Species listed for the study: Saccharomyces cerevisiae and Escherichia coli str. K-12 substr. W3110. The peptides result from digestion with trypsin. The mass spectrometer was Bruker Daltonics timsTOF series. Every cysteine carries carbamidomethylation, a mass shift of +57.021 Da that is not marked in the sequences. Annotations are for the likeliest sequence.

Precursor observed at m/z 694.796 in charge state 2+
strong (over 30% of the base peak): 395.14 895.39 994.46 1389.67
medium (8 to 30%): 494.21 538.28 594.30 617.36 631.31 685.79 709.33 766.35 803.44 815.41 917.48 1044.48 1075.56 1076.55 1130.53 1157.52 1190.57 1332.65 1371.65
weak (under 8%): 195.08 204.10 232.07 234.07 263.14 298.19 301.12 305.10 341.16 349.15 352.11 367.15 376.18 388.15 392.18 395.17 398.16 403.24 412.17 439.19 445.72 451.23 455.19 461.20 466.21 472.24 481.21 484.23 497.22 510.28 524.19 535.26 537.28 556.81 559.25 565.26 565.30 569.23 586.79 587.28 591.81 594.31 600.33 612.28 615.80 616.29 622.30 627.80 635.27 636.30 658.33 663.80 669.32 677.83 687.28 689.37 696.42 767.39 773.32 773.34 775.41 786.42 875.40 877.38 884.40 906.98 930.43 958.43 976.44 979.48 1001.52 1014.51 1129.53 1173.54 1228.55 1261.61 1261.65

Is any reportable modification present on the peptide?
The answer is no.

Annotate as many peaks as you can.
232.07 is b(2), 301.12 is int(DGQ), 367.15 is a(3), 392.18 is int(YVE), 395.14 is b(3), 439.19 is y(8)-18^2, 466.21 is a(4), 494.21 is b(4), 537.28 is y(4), 594.30 is y(5), 685.79 is p-18^2, 709.33 is y(6), 766.35 is y(7), 877.38 is y(8)-18, 895.39 is y(8), 976.44 is y(9)-18, 994.46 is y(9), 1157.52 is y(10), 1228.55 is y(11)

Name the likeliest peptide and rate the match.
CAYVEGDGQYAR
Reliability: 99%

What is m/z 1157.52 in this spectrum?
Ion: y(10). m/z: 1157.52. Corresponds to the last 10 residues (YVEGDGQYAR), charge 1+.

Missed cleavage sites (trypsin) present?
None present.

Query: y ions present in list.
y4, y5, y6, y7, y8, y9, y10 and y11.

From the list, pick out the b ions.
b2, b3 and b4.